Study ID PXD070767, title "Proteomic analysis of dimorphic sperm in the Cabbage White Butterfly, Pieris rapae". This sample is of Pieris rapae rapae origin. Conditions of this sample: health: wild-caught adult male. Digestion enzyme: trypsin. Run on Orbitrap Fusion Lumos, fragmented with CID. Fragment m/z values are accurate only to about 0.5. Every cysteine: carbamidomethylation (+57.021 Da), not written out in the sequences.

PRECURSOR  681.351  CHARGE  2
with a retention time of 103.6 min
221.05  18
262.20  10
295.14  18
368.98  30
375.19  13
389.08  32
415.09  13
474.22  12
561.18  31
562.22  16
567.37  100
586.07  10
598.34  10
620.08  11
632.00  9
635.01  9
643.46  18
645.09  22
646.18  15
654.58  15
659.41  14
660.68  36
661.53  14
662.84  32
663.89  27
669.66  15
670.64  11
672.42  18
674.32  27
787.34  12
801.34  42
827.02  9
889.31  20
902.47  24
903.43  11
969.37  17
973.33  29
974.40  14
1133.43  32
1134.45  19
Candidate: DICADILSVLDK
Estimated confidence: almost certain, 99%
Mods: only the fixed ones
Calculated monoisotopic mass: 1360.6908 Da
Matched intensity: 53%
Bonds covered: 9 of 11
Identified fragments:
221.05  18 ?
262.20  10 y2
295.14  18 ?
368.98  30 ?
375.19  13 y3
389.08  32 b3
415.09  13 ?
474.22  12 y4
561.18  31 y5
562.22  16 ?
567.37  100 y10++
586.07  10 ?
598.34  10 ?
620.08  11 ?
632.00  9 ?
635.01  9 ?
643.46  18 ?
645.09  22 ?
646.18  15 ?
654.58  15 ?
659.41  14 ?
660.68  36 ?
661.53  14 ?
662.84  32 ?
663.89  27 ?
669.66  15 ?
670.64  11 ?
672.42  18 parent-H2O++
674.32  27 y6
787.34  12 y7
801.34  42 b7
827.02  9 ?
889.31  20 ?
902.47  24 y8
903.43  11 y8 isotope
969.37  17 b9-H2O
973.33  29 y9
974.40  14 y9 isotope
1133.43  32 y10
1134.45  19 y10 isotope